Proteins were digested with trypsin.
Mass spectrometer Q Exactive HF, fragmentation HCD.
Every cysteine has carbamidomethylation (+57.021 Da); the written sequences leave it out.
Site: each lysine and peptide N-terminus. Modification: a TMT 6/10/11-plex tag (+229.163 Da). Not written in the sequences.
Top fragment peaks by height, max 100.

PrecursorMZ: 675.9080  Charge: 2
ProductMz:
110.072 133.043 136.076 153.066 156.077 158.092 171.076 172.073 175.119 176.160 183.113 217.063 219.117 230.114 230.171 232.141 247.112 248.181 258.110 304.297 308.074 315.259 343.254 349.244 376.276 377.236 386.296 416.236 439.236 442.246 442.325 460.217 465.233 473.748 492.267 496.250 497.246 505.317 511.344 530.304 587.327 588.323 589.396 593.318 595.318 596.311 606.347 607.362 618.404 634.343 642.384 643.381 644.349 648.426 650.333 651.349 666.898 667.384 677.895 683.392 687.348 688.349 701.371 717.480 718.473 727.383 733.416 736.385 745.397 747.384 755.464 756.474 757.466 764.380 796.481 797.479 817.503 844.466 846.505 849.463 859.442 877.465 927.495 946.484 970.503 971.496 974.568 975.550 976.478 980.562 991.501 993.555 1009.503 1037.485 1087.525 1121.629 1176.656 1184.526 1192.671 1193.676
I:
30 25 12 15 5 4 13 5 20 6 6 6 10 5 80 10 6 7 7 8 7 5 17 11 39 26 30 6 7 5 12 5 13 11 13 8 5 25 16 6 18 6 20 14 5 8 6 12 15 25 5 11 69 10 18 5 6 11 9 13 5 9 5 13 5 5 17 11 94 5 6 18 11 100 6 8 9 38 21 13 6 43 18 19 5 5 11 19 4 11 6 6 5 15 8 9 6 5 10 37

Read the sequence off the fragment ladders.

Precursor neutral mass is 1349.801 Da (m/z 675.9080, charge state 2+).

y ions, from the C-terminus, starting at water plus a proton (19.018):
y1 376.276: +357.258 = K(+229.16)
y2 505.317: +129.041 = E
y3 618.404: +113.087 = L/I
y4 717.480: +99.076 = V
y6 974.568: +257.088 = a gap that could be C(+57.02) + P, or E + Q
Subtract the last y ion from the whole peptide (MH+): 376.24 = F with the terminal +229.16

b ladder, read from the N-terminal end, beginning with a proton (1.007):
b1 377.236: +376.229 = F with the terminal +229.16
b3 634.343: +257.107 = a gap that could be A + W, or E + Q
b4 733.416: +99.073 = V
b5 846.505: +113.089 = L/I
b6 975.550: +129.045 = E
Subtracting water and the last b ion from MH+: 357.25 = K(+229.16)

So far the sequence reads F(257.107 Da)VLEK, with masses in place of the unread parts. L stands for leucine or isoleucine, which have the same mass.

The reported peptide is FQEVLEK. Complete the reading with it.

257.107: QE, 257.101 by calculation
Its calculated mass is 1349.796 Da, and the precursor gives 1349.801.

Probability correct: 98%
Ions assigned: 376.276: y1; 505.317: y2; 618.404: y3; 717.480: y4; 974.568: y6; 377.236: b1; 634.343: b3; 733.416: b4; 846.505: b5; 975.550: b6; 349.244: a1; 606.347: a3; 666.898: p-H2O 2+; 667.384: p-NH3 2+; 230.171: intact tag